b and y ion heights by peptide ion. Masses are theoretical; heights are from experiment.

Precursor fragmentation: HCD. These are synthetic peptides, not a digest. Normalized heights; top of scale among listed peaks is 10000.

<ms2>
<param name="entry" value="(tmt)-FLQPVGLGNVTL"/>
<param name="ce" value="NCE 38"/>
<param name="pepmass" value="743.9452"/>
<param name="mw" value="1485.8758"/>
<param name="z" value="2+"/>
<mzs>132.102 233.150 377.239 490.323 618.381 715.434 814.502 871.524 984.608 1041.629 1155.672</mzs>
<intensities>300 1801 1400 2400 10000 600 2400 3301 700 600 900</intensities>
<annotation>"y1" "y2" "b1" "b2" "b3" "b4" "b5" "b6" "b7" "b8" "b9"</annotation>
</ms2>

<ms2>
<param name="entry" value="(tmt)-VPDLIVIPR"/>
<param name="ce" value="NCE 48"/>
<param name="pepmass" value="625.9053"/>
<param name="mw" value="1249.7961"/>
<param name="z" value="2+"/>
<mzs>175.119 272.172 329.239 385.256 413.263 484.324 541.318 597.408 654.402 710.492 767.486 825.519 866.555 922.572</mzs>
<intensities>5298 8599 10000 1600 200 1400 7998 700 6499 4700 2900 500 500 1899</intensities>
<annotation>"y1" "y2" "b1" "y3" "y7++" "y4" "b3" "y5" "b4" "y6" "b5" "y7" "b6" "y8"</annotation>
</ms2>

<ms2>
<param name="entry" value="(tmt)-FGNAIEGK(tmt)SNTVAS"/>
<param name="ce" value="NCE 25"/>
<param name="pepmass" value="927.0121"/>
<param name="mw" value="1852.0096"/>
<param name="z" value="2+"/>
<mzs>377.239 434.260 548.303 619.340 638.377 681.893 732.424 738.914 789.438 838.972 861.467 874.491 918.488 992.557 1121.600 1234.684 1305.721</mzs>
<intensities>1100 500 600 800 1500 900 1300 1600 3601 9302 2000 10000 9502 2300 800 300 400</intensities>
<annotation>"b1" "b2" "b3" "b4" "b8++" "b9++" "b5" "b10++" "b11++" "b12++" "b6" "b13++" "b7" "y8" "y9" "y10" "y11"</annotation>
</ms2>